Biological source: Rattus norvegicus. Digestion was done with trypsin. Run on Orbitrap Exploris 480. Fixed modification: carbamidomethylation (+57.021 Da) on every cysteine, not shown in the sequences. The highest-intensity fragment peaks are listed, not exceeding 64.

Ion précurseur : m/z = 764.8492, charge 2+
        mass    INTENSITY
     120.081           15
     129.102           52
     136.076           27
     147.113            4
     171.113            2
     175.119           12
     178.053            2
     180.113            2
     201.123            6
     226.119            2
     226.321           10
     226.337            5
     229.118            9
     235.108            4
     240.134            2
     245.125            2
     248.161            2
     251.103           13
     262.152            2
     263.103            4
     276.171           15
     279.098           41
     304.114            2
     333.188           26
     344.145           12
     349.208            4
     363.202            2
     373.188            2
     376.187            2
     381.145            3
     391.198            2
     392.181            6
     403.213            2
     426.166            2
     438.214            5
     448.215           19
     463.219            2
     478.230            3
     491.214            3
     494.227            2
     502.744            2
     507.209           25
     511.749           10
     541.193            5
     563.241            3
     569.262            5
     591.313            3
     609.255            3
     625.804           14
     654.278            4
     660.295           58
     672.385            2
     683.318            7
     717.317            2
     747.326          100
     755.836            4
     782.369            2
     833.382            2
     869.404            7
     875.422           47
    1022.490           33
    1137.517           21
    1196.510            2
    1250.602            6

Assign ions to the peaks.
- y1 +R, 175.119
- y2 +S, 262.152
- y3 +A, 333.188
- y4 +D, 448.215
- y5 +D, 563.241
- y6 +P, 660.295
- y7 +S, 747.326
- y8 +K, 875.422
- y8^2, 438.214
- y9 +F, 1022.490
- y9^2, 511.749
- y10 +D, 1137.517
- y10^2, 569.262
- y11 +L, 1250.602
- y11^2, 625.804
- y12^2 +D, 683.318
- b2 +YD, 279.098
- b3 +L, 392.181
- b4 +D, 507.209
- b5 +F, 654.278
- b6 +K, 782.369
- b7 +S, 869.404
- b10 +PDD, 1196.510
- y2-NH3, 245.125
- y9-H2O^2, 502.744
- a2, 251.103
- internal-DL-CO, 201.123
- internal-DL, 229.118
- internal-DF-CO, 235.108
- internal-DF, 263.103
- internal-FK, 276.171
- internal-DLD, 344.145
- internal-FKS, 363.202
- internal-LDF, 376.187
- internal-DFK, 391.198
- internal-DFKS, 478.230
- internal-DLDF, 491.214
- immonium F, 120.081
- immonium Y, 136.076

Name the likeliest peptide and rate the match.
YDLDFKSPDDASR (secure, 99%)

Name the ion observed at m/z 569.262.
For m/z 569.262, the assignment is y10^2: the last 10 residues (DFKSPDDASR), charge 2+.

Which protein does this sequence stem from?
Alpha-enolase (Eno1, P04764), residues 257 to 269 (not unique: other genes encoding it, 2).